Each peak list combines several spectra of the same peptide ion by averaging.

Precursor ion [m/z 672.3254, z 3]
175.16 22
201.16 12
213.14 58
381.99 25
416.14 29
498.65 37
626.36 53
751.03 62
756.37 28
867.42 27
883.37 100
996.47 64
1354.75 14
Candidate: WNDVFDELIQEHVQSR
Est. probability: 0.90
Could also be: none close
Formula: C89H131N25O29; Explained intensity: 69%; Bond coverage: 6 of 15; Protein: Indolin-2-one monooxygenase (CYP71C2, Q43255); Position in protein: 277-292; Organism: Zea mays; Residues whose order the peaks leave open: W1-D3, F5-L8, Q10-E11, H12-S15
Labelled peaks:
y7	883.37
y8	996.47
y12²⁺	751.03
y5	626.36
y8²⁺	498.65
b3	416.14
y1	175.16

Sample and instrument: The sample under study is from Zea mays. Peptides were fragmented with HCD. Expect fragment mass errors of up to 0.5 m/z.